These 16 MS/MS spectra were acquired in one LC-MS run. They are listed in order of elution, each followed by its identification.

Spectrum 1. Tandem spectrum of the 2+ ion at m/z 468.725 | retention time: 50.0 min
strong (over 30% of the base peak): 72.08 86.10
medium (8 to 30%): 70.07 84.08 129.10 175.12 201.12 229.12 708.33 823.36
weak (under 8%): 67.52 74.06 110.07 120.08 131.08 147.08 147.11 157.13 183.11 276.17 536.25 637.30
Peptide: IDATMETR
P(correct): 99%
Formula: C37H65N11O15S | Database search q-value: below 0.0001 | Protein's organism: Pseudomonas putida | Order not fixed by the main ion series: M5-E6
Peaks accounted for: imm. L/I = 86.10 | y1 = 175.12 | b2 = 229.12 | y7 = 823.36 | y6 = 708.33 | a2 = 201.12 | y5 = 637.30 | y2 = 276.17 | y4 = 536.25 | imm. T = 74.06

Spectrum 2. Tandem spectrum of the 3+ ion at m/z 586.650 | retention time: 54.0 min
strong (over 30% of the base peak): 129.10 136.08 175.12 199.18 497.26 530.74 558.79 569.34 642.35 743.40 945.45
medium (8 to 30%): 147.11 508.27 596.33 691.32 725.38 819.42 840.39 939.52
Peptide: VRLSADTPVKEDTQAK
P(correct): 90%
Formula: C74H128N22O27 | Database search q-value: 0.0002 | Protein's organism: Pseudomonas putida | Order not fixed by the main ion series: V1-D6, P8-V9, E11-A15
Peaks accounted for: b6 = 642.35 | b7 = 743.40 | y1-H2O = 129.10 | y10++ = 558.79 | y7 = 819.42 | y6 = 691.32 | b9 = 939.52 | y1 = 147.11 | y9++ = 508.27

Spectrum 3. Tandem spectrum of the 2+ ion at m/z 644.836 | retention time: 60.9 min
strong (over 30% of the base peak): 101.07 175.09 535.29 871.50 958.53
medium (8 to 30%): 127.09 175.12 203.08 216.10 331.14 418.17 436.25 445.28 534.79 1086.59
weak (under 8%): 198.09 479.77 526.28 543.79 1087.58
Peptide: AMQSPESIAAKR
P(correct): 90%
Formula: C53H93N17O18S | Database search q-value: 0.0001 | Protein's organism: Pseudomonas putida | Order not fixed by the main ion series: A1-M2, P5-I8, A9-K11
Peaks accounted for: y8 = 871.50 | y9 = 958.53 | imm. Q = 101.07 | a2 = 175.09 | y10-NH3++ = 535.29 | y8++ = 436.25 | b2 = 203.08 | b3 = 331.14 | y10-H2O++ = 534.79 | int. QS = 216.10 | y10 = 1086.59 | y1 = 175.12 | y4 = 445.28 | b4 = 418.17 | y10++ = 543.79 | y9++ = 479.77 | int. QS-H2O = 198.09

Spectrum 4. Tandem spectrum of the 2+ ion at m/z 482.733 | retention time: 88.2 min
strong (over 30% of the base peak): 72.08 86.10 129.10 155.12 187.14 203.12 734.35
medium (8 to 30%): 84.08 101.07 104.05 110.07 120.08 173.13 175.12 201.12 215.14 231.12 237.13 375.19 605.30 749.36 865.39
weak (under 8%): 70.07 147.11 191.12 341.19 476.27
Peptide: VMEEMGLR
P(correct): 99%
Formula: C39H69N11O13S2 | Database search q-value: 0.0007 | Protein's organism: Pseudomonas putida | Order not fixed by the main ion series: M5-L7
Peaks accounted for: imm. V = 72.08 | imm. L/I = 86.10 | y6 = 734.35 | a2 = 203.12 | y1 = 175.12 | y5 = 605.30 | b2 = 231.12 | y7 = 865.39 | imm. M = 104.05 | y4 = 476.27

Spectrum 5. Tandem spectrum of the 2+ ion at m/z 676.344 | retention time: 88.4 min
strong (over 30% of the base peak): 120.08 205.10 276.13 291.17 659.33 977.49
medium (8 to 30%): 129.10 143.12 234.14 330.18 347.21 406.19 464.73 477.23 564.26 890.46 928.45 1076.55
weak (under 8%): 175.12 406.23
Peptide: FGAVSDQLQATSK
P(correct): 99%
Formula: C58H94N16O21 | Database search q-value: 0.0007 | Protein's organism: Pseudomonas putida | Order not fixed by the main ion series: F1-G2, D6-Q9, A10-T11, S12-K13
Peaks accounted for: b3 = 276.13 | y9 = 977.49 | b2 = 205.10 | imm. F = 120.08 | y2 = 234.14 | b9-H2O = 928.45 | y8 = 890.46 | y10 = 1076.55 | y1-H2O = 129.10 | y4 = 406.23

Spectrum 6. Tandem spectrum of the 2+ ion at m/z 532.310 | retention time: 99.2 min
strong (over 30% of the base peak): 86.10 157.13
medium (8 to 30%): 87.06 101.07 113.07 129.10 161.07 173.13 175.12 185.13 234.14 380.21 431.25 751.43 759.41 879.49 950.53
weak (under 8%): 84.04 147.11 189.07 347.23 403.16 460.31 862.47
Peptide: LAQYQLISK
P(correct): 99%
Formula: C49H82N12O14 | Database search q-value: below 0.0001 | Protein's organism: Pseudomonas putida | Order not fixed by the main ion series: Y4-Q5
Peaks accounted for: imm. L/I = 86.10 | a2 = 157.13 | b2 = 185.13 | imm. Q = 101.07 | y6 = 751.43 | y2 = 234.14 | y7-H2O++ = 431.25 | y8 = 950.53 | y7 = 879.49 | y1-H2O = 129.10 | imm. Q-NH3 = 84.04 | y3 = 347.23 | y4 = 460.31 | y1 = 147.11 | y7-NH3 = 862.47

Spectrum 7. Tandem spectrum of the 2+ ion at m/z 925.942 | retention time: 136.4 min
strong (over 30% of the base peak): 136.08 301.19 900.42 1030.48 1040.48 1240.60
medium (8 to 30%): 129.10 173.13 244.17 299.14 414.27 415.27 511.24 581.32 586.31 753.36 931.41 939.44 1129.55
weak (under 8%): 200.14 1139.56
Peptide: YYNGITVTGEGDGTYLK
P(correct): 90%
Formula: C83H123N19O29 | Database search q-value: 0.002 | Protein's organism: Pseudomonas putida | Order not fixed by the main ion series: Y1-I5, G9-E10, G11-D12, G13-K17
Peaks accounted for: y12 = 1240.60 | y10 = 1040.48 | imm. Y = 136.08 | a2 = 299.14 | y7 = 753.36 | y9 = 939.44 | y1-H2O = 129.10 | y5 = 581.32 | y11 = 1139.56

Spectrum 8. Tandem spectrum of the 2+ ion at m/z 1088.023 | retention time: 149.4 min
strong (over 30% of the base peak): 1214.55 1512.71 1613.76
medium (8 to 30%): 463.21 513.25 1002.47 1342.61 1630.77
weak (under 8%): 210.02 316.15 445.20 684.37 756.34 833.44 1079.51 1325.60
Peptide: VFSEVTGLQPDFVQDNHSR
P(correct): 90%
Formula: C95H143N27O32 | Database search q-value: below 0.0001 | Protein's organism: Pseudomonas putida | Order not fixed by the main ion series: V1-E4, G7-L8, P10-D11, F12-V13, Q14-D15, N16-R19
Peaks accounted for: y10 = 1214.55 | y14 = 1613.76 | y13 = 1512.71 | y11 = 1342.61 | y8 = 1002.47 | b4 = 463.21 | y4 = 513.25 | y6 = 756.34 | b8 = 833.44 | b4-H2O = 445.20 | precursor-NH3++ = 1079.51 | int. SEV = 316.15

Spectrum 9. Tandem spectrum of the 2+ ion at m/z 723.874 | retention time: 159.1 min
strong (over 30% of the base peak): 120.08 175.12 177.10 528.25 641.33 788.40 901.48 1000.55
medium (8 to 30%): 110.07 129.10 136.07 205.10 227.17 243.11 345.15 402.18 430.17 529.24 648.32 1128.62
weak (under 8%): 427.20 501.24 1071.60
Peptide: GFNGAVLFITHDR
P(correct): 99%
Formula: C66H99N19O18 | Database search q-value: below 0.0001 | Protein's organism: Pseudomonas putida | Order not fixed by the main ion series: G1-F2, H11-D12
Peaks accounted for: y7 = 901.48 | y6 = 788.40 | y8 = 1000.55 | y4 = 528.25 | y1 = 175.12 | imm. F = 120.08 | a2 = 177.10 | y5 = 641.33 | y10 = 1128.62 | imm. H = 110.07 | int. NGA = 243.11 | b2 = 205.10 | b5-NH3 = 430.17 | b6-NH3 = 529.24 | y3 = 427.20 | y9 = 1071.60

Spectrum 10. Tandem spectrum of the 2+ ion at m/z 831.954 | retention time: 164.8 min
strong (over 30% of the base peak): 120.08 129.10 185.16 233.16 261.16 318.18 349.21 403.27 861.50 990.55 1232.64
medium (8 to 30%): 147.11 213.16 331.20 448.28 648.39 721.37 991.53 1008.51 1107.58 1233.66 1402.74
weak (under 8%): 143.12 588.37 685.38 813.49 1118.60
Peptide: FLGINQEGGVSIVTTK
P(correct): 99%
Formula: C74H123N19O24 | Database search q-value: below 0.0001 | Protein's organism: Pseudomonas putida | Order not fixed by the main ion series: F1-L2, G8-V10, S11-I12
Peaks accounted for: y1-H2O = 129.10 | b3 = 318.18 | y12 = 1232.64 | y9 = 861.50 | a2 = 233.16 | imm. F = 120.08 | y10 = 990.55 | y3 = 349.21 | int. IV-CO = 185.16 | b2 = 261.16 | y4 = 448.28 | y14 = 1402.74 | y3-H2O = 331.20 | y6 = 648.39 | y1 = 147.11 | int. IV = 213.16 | y11 = 1118.60

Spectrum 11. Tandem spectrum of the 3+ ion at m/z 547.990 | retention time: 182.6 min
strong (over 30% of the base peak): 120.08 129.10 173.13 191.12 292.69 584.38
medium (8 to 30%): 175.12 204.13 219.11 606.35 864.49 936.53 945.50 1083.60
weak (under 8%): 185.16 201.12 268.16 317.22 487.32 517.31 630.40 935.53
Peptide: FALVKAEEGLPGLLGK
P(correct): 99%
Formula: C77H128N18O21 | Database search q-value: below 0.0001 | Protein's organism: Pseudomonas putida | Order not fixed by the main ion series: F1-A2, L3-V4, E7-G9, G12-L13, G15-K16
Peaks accounted for: imm. F = 120.08 | y6 = 584.38 | y1-H2O = 129.10 | a2 = 191.12 | y6++ = 292.69 | b2 = 219.11 | y11 = 1083.60 | y12++ = 606.35 | y2 = 204.13 | b9 = 945.50 | y3 = 317.22 | int. GLP = 268.16 | y5 = 487.32 | b6 = 630.40

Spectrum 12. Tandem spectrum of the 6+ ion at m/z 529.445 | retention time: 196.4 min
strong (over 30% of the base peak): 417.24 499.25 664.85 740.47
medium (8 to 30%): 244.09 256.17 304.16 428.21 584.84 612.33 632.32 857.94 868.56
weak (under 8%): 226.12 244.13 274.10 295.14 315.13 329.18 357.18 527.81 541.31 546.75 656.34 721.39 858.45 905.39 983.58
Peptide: AGDIAALIGMKDVTTGDTLC(cam)NADKPIILER
P(correct): 99%
Formula: C135H231N37O46S2 | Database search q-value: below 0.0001 | Protein's organism: Pseudomonas putida | Order not fixed by the main ion series: A1-D3, I8-T15, G16-T18, P25-I27, E29-R30
Peaks accounted for: y6 = 740.47 | y11++ = 664.85 | y3 = 417.24 | b6 = 499.25 | y10++ = 584.84 | b3 = 244.09 | b7 = 612.33 | y2 = 304.16 | b5 = 428.21 | y15++ = 857.94 | int. IAA = 256.17 | y7 = 868.56 | a4 = 329.18 | y11-NH3++ = 656.34 | y12++ = 721.39 | b4 = 357.18 | y8 = 983.58 | int. TGD = 274.10 | int. KD = 244.13 | y9++ = 527.81

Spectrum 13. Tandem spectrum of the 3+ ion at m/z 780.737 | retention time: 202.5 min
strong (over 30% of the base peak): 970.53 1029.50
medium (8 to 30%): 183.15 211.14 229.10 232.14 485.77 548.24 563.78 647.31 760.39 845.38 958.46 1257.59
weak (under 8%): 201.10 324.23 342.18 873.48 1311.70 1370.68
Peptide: TEVHYGSALAPMLPILVSNDGR
P(correct): 99%
Formula: C103H166N28O32S | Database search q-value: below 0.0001 | Protein's organism: Pseudomonas putida | Order not fixed by the main ion series: T1-A8, S18-D20, G21-R22
Peaks accounted for: y9 = 970.53 | b10 = 1029.50 | y7 = 760.39 | y6 = 647.31 | int. PM = 229.10 | y5 = 548.24 | b9 = 958.46 | y9++ = 485.77 | int. LP-CO = 183.15 | b11++ = 563.78 | int. LP = 211.14 | y2 = 232.14 | b12 = 1257.59 | b8 = 845.38 | b13 = 1370.68 | int. PM-CO = 201.10 | int. PML = 342.18 | int. LPI = 324.23 | y12 = 1311.70 | y8 = 873.48

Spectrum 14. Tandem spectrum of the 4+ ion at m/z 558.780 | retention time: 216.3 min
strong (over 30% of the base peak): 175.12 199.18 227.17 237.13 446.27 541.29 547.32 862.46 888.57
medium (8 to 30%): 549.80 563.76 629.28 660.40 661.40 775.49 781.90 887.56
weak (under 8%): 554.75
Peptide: EHKITEVEC(cam)MISDLTGITR
P(correct): 90%
Formula: C93H158N26O33S2 | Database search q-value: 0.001 | Protein's organism: Pseudomonas putida | Order not fixed by the main ion series: E1-C9, S12-D13, G16-T18
Peaks accounted for: y4 = 446.27 | y5 = 547.32 | y1 = 175.12 | y8 = 862.46 | b9++ = 563.76 | y6 = 660.40 | b10++ = 629.28 | b9-H2O++ = 554.75

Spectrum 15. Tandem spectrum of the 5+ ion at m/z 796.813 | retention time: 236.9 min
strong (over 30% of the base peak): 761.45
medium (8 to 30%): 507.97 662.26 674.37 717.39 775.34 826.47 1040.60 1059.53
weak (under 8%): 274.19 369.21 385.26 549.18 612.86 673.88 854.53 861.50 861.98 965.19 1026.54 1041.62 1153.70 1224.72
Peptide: MC(cam)EQLLQGGAPGLHFYTLNQAEPSLAIWNNLKLPR
P(correct): 90%
Formula: C179H279N49O50S2 | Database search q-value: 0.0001 | Protein's organism: Pseudomonas putida | Order not fixed by the main ion series: M1-Q4, G8-Q20, A21-E22, P23-L25, N29-K32, L33-R35
Peaks accounted for: y13++ = 761.45 | b5 = 662.26 | y8 = 1040.60 | y13+++ = 507.97 | b6 = 775.34 | int. PSLA = 369.21 | y3 = 385.26 | y15++ = 861.50 | b4 = 549.18 | y10 = 1224.72 | y10++ = 612.86 | y7 = 854.53 | y9 = 1153.70 | y28+++ = 1026.54

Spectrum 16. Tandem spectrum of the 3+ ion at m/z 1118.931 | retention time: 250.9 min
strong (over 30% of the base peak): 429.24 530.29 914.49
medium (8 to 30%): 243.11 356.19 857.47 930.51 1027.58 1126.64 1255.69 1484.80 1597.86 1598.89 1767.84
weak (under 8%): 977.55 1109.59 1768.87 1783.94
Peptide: GEDLFLRVPVGTTVIDASTQEVIGDLVTPGQK
P(correct): 90%
Formula: C148H244N38O50 | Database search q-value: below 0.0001 | Protein's organism: Pseudomonas putida | Order not fixed by the main ion series: G1-V8, G11-V14, I15-A17, S18-Q20, E21-I23, D25-V27, P29-K32
Peaks accounted for: y4 = 429.24 | y5 = 530.29 | y9 = 914.49 | b9 = 1027.58 | b10 = 1126.64 | b8 = 930.51 | b14 = 1484.80 | y12 = 1255.69 | y8 = 857.47 | b17 = 1783.94 | b10-NH3 = 1109.59

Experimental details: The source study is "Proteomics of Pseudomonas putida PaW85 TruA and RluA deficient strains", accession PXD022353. Organism(s): Pseudomonas putida KT2440. Sample conditions: strain: PaW85 (KT2440 isogenic); material: whole cells; genotype: rluA deletion; medium: M9 glucose + casamino acids; time: mid-log phase. The peptides come from proteins digested with trypsin. The mass spectrometer was LTQ Orbitrap XL.